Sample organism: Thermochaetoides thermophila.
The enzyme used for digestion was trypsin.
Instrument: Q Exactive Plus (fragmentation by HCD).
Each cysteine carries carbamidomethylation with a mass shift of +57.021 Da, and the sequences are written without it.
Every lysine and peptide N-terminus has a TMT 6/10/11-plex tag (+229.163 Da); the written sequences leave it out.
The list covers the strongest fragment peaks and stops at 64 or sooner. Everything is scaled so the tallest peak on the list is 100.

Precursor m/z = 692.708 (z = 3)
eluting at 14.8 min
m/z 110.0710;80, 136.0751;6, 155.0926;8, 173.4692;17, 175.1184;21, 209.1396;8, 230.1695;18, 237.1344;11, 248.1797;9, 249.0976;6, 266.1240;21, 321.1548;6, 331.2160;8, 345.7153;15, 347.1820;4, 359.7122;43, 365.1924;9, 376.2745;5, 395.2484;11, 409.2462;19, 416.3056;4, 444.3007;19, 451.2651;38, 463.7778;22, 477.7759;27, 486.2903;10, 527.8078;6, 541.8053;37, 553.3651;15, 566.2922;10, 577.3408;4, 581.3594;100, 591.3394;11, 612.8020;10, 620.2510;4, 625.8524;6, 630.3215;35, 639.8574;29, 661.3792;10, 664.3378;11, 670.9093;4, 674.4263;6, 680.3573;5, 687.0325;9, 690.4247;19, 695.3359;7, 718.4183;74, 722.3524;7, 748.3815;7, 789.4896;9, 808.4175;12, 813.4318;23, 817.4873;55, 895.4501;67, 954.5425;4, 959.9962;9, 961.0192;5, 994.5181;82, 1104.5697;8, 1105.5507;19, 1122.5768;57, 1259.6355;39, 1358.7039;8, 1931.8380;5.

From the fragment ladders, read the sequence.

The 3+ precursor ion, m/z 692.708, has neutral mass 2075.102 Da.

The y ladder begins at 19.018 (water plus a proton) and is read from the C-terminus:
y1 175.1184: +156.1006 = R
y3 451.2651: +276.1467 = maybe L/I + Y; order not shown
y4 566.2922: +115.0271 = D
y5 695.3359: +129.0437 = E
y6 808.4175: +113.0816 = L/I
y7 895.4501: +87.0326 = S
y8 994.5181: +99.0680 = V
y9 1122.5768: +128.0587 = Q
y10 1259.6355: +137.0587 = H
y11 1358.7039: +99.0684 = V
Last y -> MH+ (whole peptide): 717.41 = residues left unassigned

b series, reading in from the N-terminus, initial value a proton (1.007):
b1 331.2160: +330.2087 = T with the terminal +229.16
b2 444.3007: +113.0847 = L/I
b3 581.3594: +137.0587 = H
b4 718.4183: +137.0589 = H
b5 817.4873: +99.0690 = V
b6 954.5425: +137.0552 = H

The steps fix TLHHVHQVSLED{276.1467}R, where a mass stands for residues that they leave open. Leu and Ile weigh the same, so both are written L.

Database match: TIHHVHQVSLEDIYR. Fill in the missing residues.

- IY: calculated 276.147, observed 276.1467
Whole peptide: calculated 2075.112 Da, measured 2075.102.

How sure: 0.99
Annotation: b3 581.3594, y8 994.5181, H immonium 110.0710, b4 718.4183, y7 895.4501, y9 1122.5768, b5 817.4873, b4^2+ 359.7122, y10 1259.6355, y3 451.2651, b7^2+ 541.8053, y10^2+ 630.3215, b6^2+ 477.7759, b12^2+ 813.4318, int HQ 266.1240, y1 175.1184, a4 690.4247, b5^2+ 409.2462, b2 444.3007, y9-17 1105.5507, whole tag 230.1695, a3 553.3651, y6 808.4175, b8^2+ 591.3394, int HV 237.1344, y4 566.2922, int VHQ 365.1924, a5 789.4896, prec-17^3+ 687.0325, b1 331.2160, y9-18 1104.5697, y11 1358.7039, int HV-28 209.1396, y5 695.3359, y12^2+ 748.3815, Y immonium 136.0751, y2-17 321.1548, b9-18^2+ 625.8524, a2 416.3056, b6 954.5425